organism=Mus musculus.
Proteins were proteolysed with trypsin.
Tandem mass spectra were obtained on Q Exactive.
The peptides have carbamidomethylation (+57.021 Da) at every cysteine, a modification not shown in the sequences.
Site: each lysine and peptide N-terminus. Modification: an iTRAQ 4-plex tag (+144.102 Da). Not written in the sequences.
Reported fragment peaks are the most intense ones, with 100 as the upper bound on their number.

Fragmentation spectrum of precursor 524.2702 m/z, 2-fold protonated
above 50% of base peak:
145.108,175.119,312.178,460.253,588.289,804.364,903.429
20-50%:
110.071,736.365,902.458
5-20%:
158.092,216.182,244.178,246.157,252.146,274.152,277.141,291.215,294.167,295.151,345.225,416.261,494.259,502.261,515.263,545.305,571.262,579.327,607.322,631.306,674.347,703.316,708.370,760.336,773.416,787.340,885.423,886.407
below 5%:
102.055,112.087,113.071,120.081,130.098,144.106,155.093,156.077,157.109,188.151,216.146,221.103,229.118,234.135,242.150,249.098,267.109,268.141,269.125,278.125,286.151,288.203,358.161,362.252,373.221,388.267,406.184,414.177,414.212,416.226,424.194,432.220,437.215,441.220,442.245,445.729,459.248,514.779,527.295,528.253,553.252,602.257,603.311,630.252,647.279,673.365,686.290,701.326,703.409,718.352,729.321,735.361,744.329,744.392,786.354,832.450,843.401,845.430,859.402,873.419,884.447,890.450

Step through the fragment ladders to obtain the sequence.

In neutral form, the 2+ precursor at m/z 524.2702 has a mass of 1046.526 Da.

With water plus a proton (19.018) as the starting point, the y ladder from the C-terminus reads:
y1 175.119: +156.101 = R
y2 312.178: +137.059 = H
y3 441.220: +129.042 = E
y4 588.289: +147.069 = F
y5 703.316: +115.027 = D
y6 804.364: +101.048 = T
The whole peptide (MH+) lies 243.17 above the last y ion, matching V with the terminal +144.10

b fragments, read from the N-terminus, starting with one proton (1.007):
b1 244.178: +243.171 = V with the terminal +144.10
b2 345.225: +101.047 = T
b3 460.253: +115.028 = D
b4 607.322: +147.069 = F
b5 736.365: +129.043 = E
b6 873.419: +137.054 = H
(MH+ - H2O) less the final b ion: 156.10 = R

The peptide matched here is VTDFEHR; its mass is calculated as 1046.527 Da.

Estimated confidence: 0.99
Fragment assignments:
y1 175.119
y2 312.178
y3 441.220
y4 588.289
y5 703.316
y6 804.364
b1 244.178
b2 345.225
b3 460.253
b4 607.322
b5 736.365
b6 873.419
b6 2+ 437.215
y1-H2O 157.109
y1-NH3 158.092
y2-H2O 294.167
y2-NH3 295.151
y3-NH3 424.194
y4-NH3 571.262
y5-NH3 686.290
y6-H2O 786.354
y6-NH3 787.340
b3-H2O 442.245
b5-H2O 718.352
a1 216.182
a4 579.327
a5 708.370
a6 845.430
precursor-H2O 2+ 515.263
internal-EH-H2O 249.098
internal-EH 267.109
internal-FEH 414.177
immonium E 102.055
immonium H 110.071
immonium R-NH3 112.087
immonium F 120.081
whole tag 145.108